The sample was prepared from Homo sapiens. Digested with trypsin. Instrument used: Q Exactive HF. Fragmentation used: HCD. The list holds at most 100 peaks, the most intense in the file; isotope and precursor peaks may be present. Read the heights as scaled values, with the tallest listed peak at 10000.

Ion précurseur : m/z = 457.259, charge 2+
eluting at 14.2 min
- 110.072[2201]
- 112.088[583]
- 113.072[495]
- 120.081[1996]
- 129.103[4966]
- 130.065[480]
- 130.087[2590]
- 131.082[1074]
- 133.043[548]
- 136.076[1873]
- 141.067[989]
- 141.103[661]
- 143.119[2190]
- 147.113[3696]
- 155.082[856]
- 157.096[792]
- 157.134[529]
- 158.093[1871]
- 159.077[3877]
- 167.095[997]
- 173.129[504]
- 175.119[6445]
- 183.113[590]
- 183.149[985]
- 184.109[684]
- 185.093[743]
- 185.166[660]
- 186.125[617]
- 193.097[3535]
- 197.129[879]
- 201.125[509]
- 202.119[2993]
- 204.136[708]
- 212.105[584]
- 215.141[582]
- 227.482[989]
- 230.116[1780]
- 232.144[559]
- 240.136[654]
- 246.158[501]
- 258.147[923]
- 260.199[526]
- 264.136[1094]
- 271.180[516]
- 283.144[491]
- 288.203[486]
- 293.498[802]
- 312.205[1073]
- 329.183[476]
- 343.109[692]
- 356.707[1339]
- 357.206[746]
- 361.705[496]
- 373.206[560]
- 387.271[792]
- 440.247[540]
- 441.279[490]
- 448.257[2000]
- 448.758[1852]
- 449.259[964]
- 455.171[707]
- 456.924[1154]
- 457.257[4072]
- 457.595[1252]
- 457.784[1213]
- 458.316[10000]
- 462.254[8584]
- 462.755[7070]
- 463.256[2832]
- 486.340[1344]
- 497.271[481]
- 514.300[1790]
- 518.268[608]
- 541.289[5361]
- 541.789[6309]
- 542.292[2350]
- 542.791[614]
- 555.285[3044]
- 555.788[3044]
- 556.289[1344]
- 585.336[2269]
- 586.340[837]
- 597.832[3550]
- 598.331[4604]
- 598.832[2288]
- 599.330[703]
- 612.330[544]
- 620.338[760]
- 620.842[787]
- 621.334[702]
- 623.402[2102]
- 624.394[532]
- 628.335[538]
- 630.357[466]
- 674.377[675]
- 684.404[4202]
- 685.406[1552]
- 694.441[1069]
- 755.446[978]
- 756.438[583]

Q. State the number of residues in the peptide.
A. Number of residues: 8.

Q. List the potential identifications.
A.
#1 [+57.0215]-TAVAPIER [85%]
#2 something unlisted [15%]

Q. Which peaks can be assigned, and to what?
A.
112.088: R-NH3 immonium
131.082: a1
158.093: y1-NH3
159.077: b1
175.119: y1
202.119: a2
212.105: b2-H2O
230.116: b2
329.183: b3
448.257: precursor-H2O^2
448.758: precursor-H2O^2 isotope
449.259: precursor-H2O^2 2nd isotope
457.257: precursor^2
497.271: b5
514.300: y4
585.336: y5
586.340: y5 isotope
684.404: y6
685.406: y6 isotope
755.446: y7

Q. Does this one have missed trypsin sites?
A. Zero.

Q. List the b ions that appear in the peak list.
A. b1, b2, b3 and b5.

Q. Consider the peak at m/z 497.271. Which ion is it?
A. m/z 497.271 is identified as b5, representing the first 5 residues (TAVAP), charge 1+.

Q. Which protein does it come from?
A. ADP/ATP translocase 1 (SLC25A4, P12235), residues 24 to 31 (not unique: other genes encoding it, 3).